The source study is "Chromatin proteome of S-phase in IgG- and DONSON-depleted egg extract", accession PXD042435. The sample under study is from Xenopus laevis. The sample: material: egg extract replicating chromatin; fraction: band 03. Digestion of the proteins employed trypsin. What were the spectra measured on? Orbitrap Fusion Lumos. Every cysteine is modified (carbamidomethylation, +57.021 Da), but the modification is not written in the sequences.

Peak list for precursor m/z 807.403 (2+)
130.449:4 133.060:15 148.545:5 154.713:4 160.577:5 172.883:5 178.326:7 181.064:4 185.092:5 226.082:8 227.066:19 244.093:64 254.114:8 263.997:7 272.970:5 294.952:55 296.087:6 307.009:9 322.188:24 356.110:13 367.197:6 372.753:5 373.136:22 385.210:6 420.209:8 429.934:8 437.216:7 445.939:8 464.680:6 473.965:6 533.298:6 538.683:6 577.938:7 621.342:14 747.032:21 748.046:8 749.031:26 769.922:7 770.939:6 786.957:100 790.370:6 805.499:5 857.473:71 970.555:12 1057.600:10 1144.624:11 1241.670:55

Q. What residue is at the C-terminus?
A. Lysine (K)

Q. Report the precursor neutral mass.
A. 1612.791 Da = 2 × (m/z − 1.00728).

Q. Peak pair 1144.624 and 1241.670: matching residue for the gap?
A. The gap is 97.046, which matches proline (P), residue mass 97.053.

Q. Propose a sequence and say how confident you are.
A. DQEPSSLPVQIDSAK
Probability correct: 99%

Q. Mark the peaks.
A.
y4	420.209
y5	533.298
y8	857.473
y9	970.555
y10	1057.600
y11	1144.624
y12	1241.670
y12^2	621.342
b2	244.093
b3	373.136
b2-H2O	226.082
b2-NH3	227.066
b3-NH3	356.110
internal-PS	185.092
internal-PSSL	385.210

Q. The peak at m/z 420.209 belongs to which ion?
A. You are looking at y4 at m/z 420.209, which corresponds to the last 4 residues (DSAK), charge 1+.

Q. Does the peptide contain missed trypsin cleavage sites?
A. None were missed.

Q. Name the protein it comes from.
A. Zona occludens protein 1 (tjp1.S, A0A8J1MLR4), residues 1072 to 1086 (other genes whose proteins hold it: 1).